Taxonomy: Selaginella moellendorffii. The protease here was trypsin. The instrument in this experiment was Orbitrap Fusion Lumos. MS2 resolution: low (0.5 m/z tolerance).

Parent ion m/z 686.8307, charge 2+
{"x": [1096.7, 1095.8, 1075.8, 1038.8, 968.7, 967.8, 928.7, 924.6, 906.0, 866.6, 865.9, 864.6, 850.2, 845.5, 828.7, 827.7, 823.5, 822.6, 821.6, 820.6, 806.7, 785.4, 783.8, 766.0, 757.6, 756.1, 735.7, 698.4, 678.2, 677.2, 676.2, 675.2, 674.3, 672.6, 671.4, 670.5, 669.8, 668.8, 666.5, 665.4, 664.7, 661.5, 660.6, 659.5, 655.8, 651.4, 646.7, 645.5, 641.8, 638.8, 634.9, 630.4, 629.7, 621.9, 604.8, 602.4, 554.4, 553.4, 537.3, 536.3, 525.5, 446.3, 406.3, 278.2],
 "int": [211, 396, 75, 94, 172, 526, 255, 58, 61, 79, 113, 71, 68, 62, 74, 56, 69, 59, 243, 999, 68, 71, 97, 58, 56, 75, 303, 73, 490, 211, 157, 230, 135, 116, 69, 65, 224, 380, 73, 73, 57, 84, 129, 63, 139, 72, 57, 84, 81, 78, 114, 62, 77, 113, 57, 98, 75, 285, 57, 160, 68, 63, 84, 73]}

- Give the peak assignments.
  y7	820.6
y8	967.8
precursor-H2O^2	678.2
y10	1095.8
b5	553.4
y7 isotope	821.6
y10 isotope	1096.7
y8 isotope	968.7
b5-NH3	536.3
y9	1038.8
b4	406.3
b5 isotope	554.4
b2	278.2
a5	525.5
b5-NH3 isotope	537.3

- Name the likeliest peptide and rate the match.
  NYGAFPTFEQAK
Probability: 98%

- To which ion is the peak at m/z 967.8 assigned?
  m/z 967.8 is assigned as y8, that is, the last 8 residues (FPTFEQAK), charge 1+.

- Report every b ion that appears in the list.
  b2, b4 and b5.

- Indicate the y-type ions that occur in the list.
  y7, y8, y9 and y10.